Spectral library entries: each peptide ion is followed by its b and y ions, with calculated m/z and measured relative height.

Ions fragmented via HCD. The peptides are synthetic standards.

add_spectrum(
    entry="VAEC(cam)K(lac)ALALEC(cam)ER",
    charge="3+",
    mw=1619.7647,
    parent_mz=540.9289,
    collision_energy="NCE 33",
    mz=[171.113, 175.119, 300.155, 304.162, 330.655, 514.776],
    relInt=[107, 1000, 131, 359, 97, 462],
    label=["b2", "y1", "b3", "y2", "b5++", "b9++"]
)

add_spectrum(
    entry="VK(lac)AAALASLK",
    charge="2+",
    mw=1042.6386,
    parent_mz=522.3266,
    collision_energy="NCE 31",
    mz=[147.113, 260.197, 300.192, 347.229, 371.229, 418.266, 442.266, 472.792, 531.350, 602.387, 626.387, 673.424, 744.461, 897.540, 944.578],
    relInt=[537, 58, 380, 103, 187, 103, 28, 260, 89, 118, 8, 273, 1000, 3, 162],
    label=["y1", "y2", "b2", "y3", "b3", "y4", "b4", "y9++", "y5", "y6", "b6", "y7", "y8", "b9", "y9"]
)

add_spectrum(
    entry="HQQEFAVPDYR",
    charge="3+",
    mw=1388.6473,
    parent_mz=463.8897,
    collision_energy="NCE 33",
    mz=[175.119, 262.117, 266.125, 275.635, 335.651, 338.182, 394.183, 453.209, 523.226, 550.262, 649.330, 670.294, 720.367, 741.331, 840.400],
    relInt=[123, 49, 135, 185, 12, 1000, 72, 123, 333, 496, 50, 217, 48, 313, 8],
    label=["y1", "b4++", "b2", "y4++", "b5++", "y2", "b3", "y3", "b4", "y4", "y5", "b5", "y6", "b6", "b7"]
)

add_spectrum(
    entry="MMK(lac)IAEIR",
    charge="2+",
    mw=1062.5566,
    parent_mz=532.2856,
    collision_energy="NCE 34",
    mz=[175.119, 263.088, 288.203, 401.245, 417.246, 463.204, 466.765, 488.283, 601.367, 801.483, 932.523],
    relInt=[311, 70, 448, 47, 110, 302, 55, 569, 865, 1000, 305],
    label=["y1", "b2", "y2", "y6++", "y3", "b3", "y7++", "y4", "y5", "y6", "y7"]
)

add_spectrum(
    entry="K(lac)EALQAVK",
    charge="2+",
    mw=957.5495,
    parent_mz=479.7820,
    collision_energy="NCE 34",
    mz=[147.113, 246.181, 317.218, 330.166, 401.203, 445.277, 514.287, 558.361, 629.398, 758.441],
    relInt=[1000, 101, 154, 104, 198, 286, 43, 48, 367, 290],
    label=["y1", "y2", "y3", "b2", "b3", "y4", "b4", "y5", "y6", "y7"]
)

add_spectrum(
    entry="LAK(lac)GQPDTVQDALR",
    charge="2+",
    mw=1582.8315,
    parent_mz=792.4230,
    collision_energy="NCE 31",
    mz=[175.119, 185.128, 288.203, 359.240, 385.245, 442.266, 459.238, 474.267, 507.764, 570.325, 571.794, 600.304, 602.326, 700.362, 701.394, 782.404, 802.442, 917.469, 1014.521, 1110.579, 1142.580, 1199.601, 1225.606, 1399.718, 1470.755],
    relInt=[171, 55, 43, 107, 304, 49, 3, 46, 13, 74, 7, 22, 100, 1, 44, 2, 148, 34, 1000, 2, 36, 321, 4, 14, 2],
    label=["y1", "b2", "y2", "y3", "b3", "b4", "y8++", "y4", "y9++", "b5", "y10++", "y11++", "y5", "y12++", "y6", "b7", "y7", "y8", "y9", "b10", "y10", "y11", "b11", "y12", "y13"]
)

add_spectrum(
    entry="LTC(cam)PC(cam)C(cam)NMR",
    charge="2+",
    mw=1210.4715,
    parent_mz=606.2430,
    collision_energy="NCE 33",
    mz=[175.119, 215.139, 306.159, 370.635, 419.162, 420.202, 499.177, 580.233, 740.264, 837.316, 997.347, 1098.395],
    relInt=[152, 60, 120, 25, 247, 42, 104, 99, 174, 1000, 314, 46],
    label=["y1", "b2", "y2", "y5++", "y6++", "y3", "y7++", "y4", "y5", "y6", "y7", "y8"]
)

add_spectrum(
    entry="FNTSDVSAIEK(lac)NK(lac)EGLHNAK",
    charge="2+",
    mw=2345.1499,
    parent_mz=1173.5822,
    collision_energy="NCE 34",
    mz=[262.119, 332.193, 363.166, 469.252, 639.357, 768.400, 1082.559],
    relInt=[1000, 700, 655, 790, 808, 733, 855],
    label=["b2", "y3", "b3", "y4", "y6", "y7", "y9"]
)

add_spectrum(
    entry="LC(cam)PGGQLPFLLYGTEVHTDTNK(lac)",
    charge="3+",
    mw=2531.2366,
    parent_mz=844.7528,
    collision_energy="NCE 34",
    mz=[110.071, 219.134, 275.129, 587.273, 823.413, 903.949, 1015.469, 1116.517, 1130.068, 1173.538, 1336.602, 1416.734, 1449.686, 1562.770, 1709.838, 1806.891],
    relInt=[244, 53, 163, 82, 81, 229, 147, 257, 239, 1000, 865, 376, 466, 163, 109, 570],
    label=["y1++", "y1", "y4++", "y10++", "b8", "y15++", "y8", "y9", "y20++", "y10", "y11", "b13", "y12", "y13", "y14", "y15"]
)

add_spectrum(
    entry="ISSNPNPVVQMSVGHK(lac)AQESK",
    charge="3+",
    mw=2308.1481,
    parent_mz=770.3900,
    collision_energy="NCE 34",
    mz=[147.113, 201.123, 234.145, 288.155, 363.187, 402.198, 450.233, 478.743, 491.246, 562.283, 571.794, 613.294, 637.314, 701.343, 710.347, 750.877, 762.399, 800.412, 848.938, 899.458, 905.959, 954.486, 956.480, 1011.507, 1055.548, 1098.539, 1142.580, 1273.620, 1401.679, 1500.748, 1599.816, 1696.869],
    relInt=[141, 409, 302, 35, 65, 93, 37, 54, 91, 211, 41, 37, 73, 73, 246, 198, 245, 76, 1000, 158, 115, 489, 508, 66, 164, 75, 446, 311, 269, 323, 31, 163],
    label=["y1", "b2", "y2", "b3", "y3", "b4", "y7++", "y8++", "y4", "y5", "y10++", "b6", "y11++", "y12++", "b7", "y13++", "y6", "y14++", "y15++", "y7", "y16++", "y17++", "y8", "y18++", "y9", "y20++", "y10", "y11", "y12", "y13", "y14", "y15"]
)

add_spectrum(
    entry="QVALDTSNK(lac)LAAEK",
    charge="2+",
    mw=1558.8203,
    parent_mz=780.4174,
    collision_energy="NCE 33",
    mz=[147.113, 228.134, 276.155, 299.171, 347.193, 418.230, 1033.552, 1284.679],
    relInt=[849, 557, 580, 192, 852, 503, 1000, 312],
    label=["y1", "b2", "y2", "b3", "y3", "y4", "y9", "b12"]
)